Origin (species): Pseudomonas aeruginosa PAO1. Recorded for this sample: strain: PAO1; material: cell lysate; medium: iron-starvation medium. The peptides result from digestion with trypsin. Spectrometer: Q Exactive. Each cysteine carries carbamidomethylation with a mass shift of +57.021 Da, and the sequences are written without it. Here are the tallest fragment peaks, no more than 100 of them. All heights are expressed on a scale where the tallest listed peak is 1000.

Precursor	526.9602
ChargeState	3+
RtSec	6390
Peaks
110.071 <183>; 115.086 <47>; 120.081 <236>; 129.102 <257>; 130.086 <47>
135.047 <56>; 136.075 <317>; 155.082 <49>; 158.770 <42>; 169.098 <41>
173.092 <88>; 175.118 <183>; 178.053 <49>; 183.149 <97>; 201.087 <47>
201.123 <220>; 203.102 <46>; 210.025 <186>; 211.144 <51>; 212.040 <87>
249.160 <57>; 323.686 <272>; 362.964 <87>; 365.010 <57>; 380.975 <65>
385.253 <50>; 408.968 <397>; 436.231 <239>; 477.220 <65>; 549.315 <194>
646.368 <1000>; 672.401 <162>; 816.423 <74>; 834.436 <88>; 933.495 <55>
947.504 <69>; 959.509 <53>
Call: VKLYQDSVPLFNR (confidence 0.99)
Modifications: none
Molecular formula: C73H115N19O20
Calculated mass: 1577.8566 Da
Precursor mass error: +1.4 ppm
Backbone bonds with an ion: 6 of 12
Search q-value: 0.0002
Observed mass: 1577.859 Da
Order not fixed by the main ion series: V1-Q5, D6-S7, F11-N12
Interpreted peaks: imm F 120.081; imm Y 136.075; y1 175.118; b2-NH3 211.144; y5(2+) 323.686; y3 436.231; y4 549.315; y5 646.368; b7-H2O 816.423; b7 834.436; b8 933.495; y8 947.504